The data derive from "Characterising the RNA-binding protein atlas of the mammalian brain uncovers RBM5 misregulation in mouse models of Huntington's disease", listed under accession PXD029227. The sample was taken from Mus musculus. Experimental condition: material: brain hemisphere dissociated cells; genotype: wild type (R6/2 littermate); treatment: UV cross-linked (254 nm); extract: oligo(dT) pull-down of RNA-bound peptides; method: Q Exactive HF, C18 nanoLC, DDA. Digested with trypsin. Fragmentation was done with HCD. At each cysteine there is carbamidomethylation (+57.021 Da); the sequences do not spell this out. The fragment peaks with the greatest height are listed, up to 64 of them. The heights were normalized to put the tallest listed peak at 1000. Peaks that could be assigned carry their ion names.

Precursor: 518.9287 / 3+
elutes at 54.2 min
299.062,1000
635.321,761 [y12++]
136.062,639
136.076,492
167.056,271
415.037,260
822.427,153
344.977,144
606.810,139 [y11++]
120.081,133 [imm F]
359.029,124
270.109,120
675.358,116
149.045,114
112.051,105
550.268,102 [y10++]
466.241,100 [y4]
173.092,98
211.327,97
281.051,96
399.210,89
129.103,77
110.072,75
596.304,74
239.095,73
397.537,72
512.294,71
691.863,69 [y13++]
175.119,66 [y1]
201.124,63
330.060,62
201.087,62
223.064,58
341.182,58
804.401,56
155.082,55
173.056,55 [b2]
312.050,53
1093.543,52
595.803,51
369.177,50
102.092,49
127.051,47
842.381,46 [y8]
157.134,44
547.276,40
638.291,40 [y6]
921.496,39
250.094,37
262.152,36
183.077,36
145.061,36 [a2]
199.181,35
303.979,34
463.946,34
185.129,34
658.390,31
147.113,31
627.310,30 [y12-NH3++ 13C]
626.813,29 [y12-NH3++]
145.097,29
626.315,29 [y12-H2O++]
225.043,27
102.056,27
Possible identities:
#1 GDIGLSR[Methyl]GFGDSFGR, 85%
Formula: C67H103N21O22
Monoisotopic mass: 1553.7587 Da
Error: +3.6 ppm
Organism: Mus musculus
Order not shown by the fragments: G1-D2, S6-R7, G8-F9, G10-D11, S12-G14